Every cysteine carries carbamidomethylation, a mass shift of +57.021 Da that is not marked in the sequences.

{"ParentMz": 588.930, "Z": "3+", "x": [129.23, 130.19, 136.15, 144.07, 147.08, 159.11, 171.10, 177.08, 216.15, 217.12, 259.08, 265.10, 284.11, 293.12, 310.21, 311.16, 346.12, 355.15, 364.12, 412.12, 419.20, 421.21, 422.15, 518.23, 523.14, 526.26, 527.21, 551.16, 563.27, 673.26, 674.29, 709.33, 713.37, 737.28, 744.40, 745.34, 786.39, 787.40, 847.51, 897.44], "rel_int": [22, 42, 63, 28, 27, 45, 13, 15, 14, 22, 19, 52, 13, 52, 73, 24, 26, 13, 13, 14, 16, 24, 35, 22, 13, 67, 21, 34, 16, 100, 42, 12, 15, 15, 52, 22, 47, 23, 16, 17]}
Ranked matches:
1. YEEEWNQLFSEYK (almost certain)
Mods: none | Molecular formula: C82H109N17O27 | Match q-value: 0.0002 | Protein match: Transketolase (Tery_0450, Q119B5) | Protein positions: 311-323 | Organism: Trichodesmium erythraeum | Residues the ladder does not order: Y1-E2, N6-Q7, S10-E11
Peak labels: 147.08 y(1) | 310.21 y(2) | 526.26 y(4) | 673.26 y(5) | 786.39 y(6) | 293.12 b(2) | 422.15 b(3) | 551.16 b(4) | 737.28 b(5) | 421.21 y(3)-H2O | 897.44 y(7)-NH3 | 265.10 a(2) | 136.15 Imm-Y | 159.11 Imm-W | 527.21 y(4) isotope | 674.29 y(5) isotope | 787.40 y(6) isotope

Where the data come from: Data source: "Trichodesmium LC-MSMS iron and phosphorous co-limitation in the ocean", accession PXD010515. The sample was taken from Trichodesmium erythraeum IMS101. The sample: strain: IMS101. Protease used: trypsin. The instrument used was Orbitrap Fusion. Fragments were measured at unit resolution, so match them within 0.5 m/z.